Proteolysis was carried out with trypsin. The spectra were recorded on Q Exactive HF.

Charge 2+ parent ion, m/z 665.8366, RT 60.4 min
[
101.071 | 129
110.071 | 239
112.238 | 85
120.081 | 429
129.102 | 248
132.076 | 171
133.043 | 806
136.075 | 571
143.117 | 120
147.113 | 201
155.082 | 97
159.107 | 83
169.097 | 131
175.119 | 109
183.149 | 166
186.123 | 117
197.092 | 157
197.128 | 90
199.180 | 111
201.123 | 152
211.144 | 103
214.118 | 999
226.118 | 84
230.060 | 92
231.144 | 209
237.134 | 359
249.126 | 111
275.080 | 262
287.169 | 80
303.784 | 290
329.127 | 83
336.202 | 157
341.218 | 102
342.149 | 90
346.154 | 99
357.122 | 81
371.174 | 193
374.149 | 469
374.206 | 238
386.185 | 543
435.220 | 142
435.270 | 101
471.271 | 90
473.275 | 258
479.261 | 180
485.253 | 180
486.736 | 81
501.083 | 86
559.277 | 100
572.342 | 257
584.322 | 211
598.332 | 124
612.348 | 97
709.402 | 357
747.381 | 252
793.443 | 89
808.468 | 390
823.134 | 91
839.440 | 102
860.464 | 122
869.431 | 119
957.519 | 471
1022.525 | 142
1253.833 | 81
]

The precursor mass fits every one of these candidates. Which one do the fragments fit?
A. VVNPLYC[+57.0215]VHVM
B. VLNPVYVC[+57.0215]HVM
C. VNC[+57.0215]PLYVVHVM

(C)

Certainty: 99%
Explained peaks:
249.126 → y2+
386.185 → y3+
485.253 → y4+
584.322 → y5+
747.381 → y6+
860.464 → y7+
957.519 → y8+
479.261 → y8++
559.277 → y9++
214.118 → b2+
374.149 → b3+
197.092 → b2-NH3+
357.122 → b3-NH3+
186.123 → a2+
346.154 → a3+
336.202 → VVH internal
371.174 → C[+57.0215]PL internal
374.206 → PLY internal
435.270 → VVHV internal
473.275 → PLYV internal
572.342 → PLYVV internal
709.402 → PLYVVH internal
110.071 → imm. H
133.043 → imm. C(cam)
136.075 → imm. Y